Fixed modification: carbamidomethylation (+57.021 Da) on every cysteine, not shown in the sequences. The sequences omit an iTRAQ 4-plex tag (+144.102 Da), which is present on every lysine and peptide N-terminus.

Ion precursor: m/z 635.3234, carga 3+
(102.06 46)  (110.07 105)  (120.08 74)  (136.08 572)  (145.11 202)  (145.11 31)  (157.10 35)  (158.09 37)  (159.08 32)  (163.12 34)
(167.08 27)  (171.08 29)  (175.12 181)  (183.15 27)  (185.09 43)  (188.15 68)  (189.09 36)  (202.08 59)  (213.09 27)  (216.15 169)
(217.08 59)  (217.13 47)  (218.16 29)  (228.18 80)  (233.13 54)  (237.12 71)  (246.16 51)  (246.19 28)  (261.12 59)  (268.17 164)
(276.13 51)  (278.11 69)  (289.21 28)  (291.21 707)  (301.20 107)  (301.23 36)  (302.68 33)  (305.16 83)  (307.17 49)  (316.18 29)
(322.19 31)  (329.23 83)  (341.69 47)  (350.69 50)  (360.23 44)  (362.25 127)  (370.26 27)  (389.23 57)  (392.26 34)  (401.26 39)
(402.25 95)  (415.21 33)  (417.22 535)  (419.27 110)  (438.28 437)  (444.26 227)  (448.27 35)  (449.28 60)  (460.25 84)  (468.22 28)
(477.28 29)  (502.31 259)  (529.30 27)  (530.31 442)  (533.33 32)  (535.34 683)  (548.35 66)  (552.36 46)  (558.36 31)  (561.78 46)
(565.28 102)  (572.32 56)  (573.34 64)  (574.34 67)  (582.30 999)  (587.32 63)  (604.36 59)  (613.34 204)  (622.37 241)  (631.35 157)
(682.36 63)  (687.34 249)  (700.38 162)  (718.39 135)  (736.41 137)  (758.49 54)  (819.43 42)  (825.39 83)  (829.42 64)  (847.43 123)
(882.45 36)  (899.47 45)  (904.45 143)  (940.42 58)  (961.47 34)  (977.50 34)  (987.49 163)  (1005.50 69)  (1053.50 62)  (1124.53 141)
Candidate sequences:
#1 TGNITSEGTYNSPFK	0.99
Matched intensity: 57% | Protein's organism: Mus musculus | Observed mass: 1902.948 Da
Annotation: 291.21 (y1), 438.28 (y2), 535.34 (y3), 268.17 (y3++), 622.37 (y4), 736.41 (y5), 899.47 (y6), 246.16 (b1), 417.22 (b3), 530.31 (b4), 631.35 (b5), 718.39 (b6), 847.43 (b7), 904.45 (b8), 1005.50 (b9), 604.36 (y4-H2O), 302.68 (y4-H2O++), 882.45 (y6-NH3), 613.34 (b5-H2O), 700.38 (b6-H2O), 829.42 (b7-H2O), 987.49 (b9-H2O), 218.16 (a1), 389.23 (a3), 502.31 (a4), 819.43 (a7), 977.50 (a9), 157.10 (int(SP-CO)), 159.08 (int(GT)), 167.08 (int(SP-H2O)), 171.08 (int(TS-H2O)), 185.09 (int(SP)), 189.09 (int(TS)), 202.08 (int(NS)), 217.08 (int(SE)), 278.11 (int(YN)), 102.06 (imm. E), 120.08 (imm. F), 136.08 (imm. Y), 145.11 (intact tag)

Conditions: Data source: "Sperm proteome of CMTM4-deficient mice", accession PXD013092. Species: Mus musculus. The sample: material: sperm; itraq mix: Cmtm4 knockout and wild type. Protein cleavage by trypsin. Acquisition was done on Q Exactive.